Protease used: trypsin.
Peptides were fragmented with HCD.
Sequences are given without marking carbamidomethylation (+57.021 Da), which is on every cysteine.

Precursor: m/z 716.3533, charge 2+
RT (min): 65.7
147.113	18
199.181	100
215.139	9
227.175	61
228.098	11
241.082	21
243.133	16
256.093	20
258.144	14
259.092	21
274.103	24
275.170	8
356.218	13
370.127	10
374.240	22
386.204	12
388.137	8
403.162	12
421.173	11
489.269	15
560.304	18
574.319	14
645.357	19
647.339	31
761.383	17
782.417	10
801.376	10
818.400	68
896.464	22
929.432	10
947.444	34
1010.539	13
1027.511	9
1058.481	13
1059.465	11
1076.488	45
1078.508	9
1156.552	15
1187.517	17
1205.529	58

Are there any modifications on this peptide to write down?
Negative.

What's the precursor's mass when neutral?
Computed: 1430.692 Da. Method: (m/z − 1.00728) × 2.

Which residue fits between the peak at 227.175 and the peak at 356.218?
The residue matching the gap of 129.043 is glutamate (E), residue mass 129.043.

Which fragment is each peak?
147.113 y1 +K, 374.240 y3 +NL, 489.269 y4 +D, 560.304 y5 +A, 647.339 y6 +S, 761.383 y7 +N, 818.400 y8 +G, 947.444 y9 +E, 1076.488 y10 +E, 1205.529 y11 +E, 227.175 b2 +LL, 356.218 b3 +E, 801.376 y8-NH3, 929.432 y9-H2O, 1059.465 y10-NH3, 1187.517 y11-H2O, 199.181 a2, 215.139 int LE-CO, 241.082 int EE-H2O, 243.133 int LE, 256.093 int SAD-H2O, 259.092 int EE, 274.103 int SAD, 370.127 int EEE-H2O, 388.137 int EEE

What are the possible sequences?
1) LLEEEGNSADNLK 99%

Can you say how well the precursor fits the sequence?
Error in ppm: +2.2 (calculated m/z 716.3517).

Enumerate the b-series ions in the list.
b2 and b3.

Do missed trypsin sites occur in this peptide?
The peptide contains none.

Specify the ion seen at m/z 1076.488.
That's y10 at m/z 1076.488, in other words the last 10 residues (EEGNSADNLK), charge 1+.